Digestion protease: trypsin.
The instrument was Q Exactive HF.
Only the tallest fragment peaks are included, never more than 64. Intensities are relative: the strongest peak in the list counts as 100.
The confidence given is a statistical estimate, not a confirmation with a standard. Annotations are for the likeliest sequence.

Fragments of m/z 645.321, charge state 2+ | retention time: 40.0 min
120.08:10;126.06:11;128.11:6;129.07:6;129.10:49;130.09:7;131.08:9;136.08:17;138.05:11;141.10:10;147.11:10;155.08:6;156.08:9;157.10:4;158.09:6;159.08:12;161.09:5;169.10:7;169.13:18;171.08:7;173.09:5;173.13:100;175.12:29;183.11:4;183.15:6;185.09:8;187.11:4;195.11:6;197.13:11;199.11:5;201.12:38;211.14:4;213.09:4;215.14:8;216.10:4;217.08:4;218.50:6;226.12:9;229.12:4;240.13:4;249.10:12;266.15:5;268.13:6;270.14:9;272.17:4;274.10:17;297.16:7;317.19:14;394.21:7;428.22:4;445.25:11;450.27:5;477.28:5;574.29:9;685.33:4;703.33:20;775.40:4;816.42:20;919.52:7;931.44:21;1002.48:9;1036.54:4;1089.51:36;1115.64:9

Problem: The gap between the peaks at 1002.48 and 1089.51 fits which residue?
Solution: The gap comes to 87.03. The residue that fits is serine (S), residue mass 87.03.

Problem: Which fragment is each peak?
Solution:
ion	m/z
y1 +R	175.12
y4 +NGV	445.25
y5 +E	574.29
y6 +E	703.33
y7 +I	816.42
y8 +D	931.44
y9 +A	1002.48
y10 +S	1089.51
b2 +SI	201.12
y1-NH3	158.09
y4-NH3	428.22
y6-H2O	685.33
b2-H2O	183.11
b3-H2O	270.14
a2	173.13
int GV-CO	129.10
int SA-CO	131.08
int GV	157.10
int SA	159.08
int DI	229.12
int SAD	274.10

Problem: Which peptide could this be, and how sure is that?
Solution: SISADIEENGVR
Match probability: 0.99
Competing matches: nothing close

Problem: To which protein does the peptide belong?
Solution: Cell division control protein 3 (IFM46972_07183, A0A8H3RZB2, Aspergillus udagawae), residues 200 to 211 (not unique: other genes encoding it, 6).